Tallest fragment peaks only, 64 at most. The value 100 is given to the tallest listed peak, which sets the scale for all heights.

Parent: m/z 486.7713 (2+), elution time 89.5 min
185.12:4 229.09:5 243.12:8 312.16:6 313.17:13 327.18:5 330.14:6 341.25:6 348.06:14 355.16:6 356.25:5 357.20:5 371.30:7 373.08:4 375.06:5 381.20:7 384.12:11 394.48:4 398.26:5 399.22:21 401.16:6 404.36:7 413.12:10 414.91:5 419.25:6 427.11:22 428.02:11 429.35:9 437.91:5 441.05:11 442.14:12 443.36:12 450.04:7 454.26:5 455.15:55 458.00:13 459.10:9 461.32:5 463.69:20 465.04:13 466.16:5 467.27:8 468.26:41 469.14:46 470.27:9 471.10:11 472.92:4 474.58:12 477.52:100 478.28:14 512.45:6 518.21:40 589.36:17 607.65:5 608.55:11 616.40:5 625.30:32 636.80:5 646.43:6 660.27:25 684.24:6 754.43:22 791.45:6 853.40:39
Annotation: 477.52 (precursor-H2O 2+), 455.15 (b5), 518.21 (y5), 853.40 (b9), 625.30 (b7), 660.27 (y7), 754.43 (b8), 589.36 (y6), 348.06 (y3), 313.17 (b3), 384.12 (b4), 330.14 (y3-H2O), 461.32 (y4), 185.12 (b2)
Best candidate: ALQAAGLEVT (prob. 99%)
Chemical formula: C42H73N11O15
Theoretical neutral mass: 971.5288 Da
Explained intensity: 44%
Bonds covered: 8 of 9
Measured neutral mass: 971.528 Da
Residues whose order the peaks leave open: A1-L2

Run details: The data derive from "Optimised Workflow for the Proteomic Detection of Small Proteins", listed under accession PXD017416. Experimental condition: organism: Bacillus subtilis; strain: 168 trp+; material: cells; extract: Arg-C digest; method: LTQ Orbitrap Elite, CID. The experiment used CID for fragmentation. Low-resolution MS/MS; allow 0.5 m/z on fragment masses.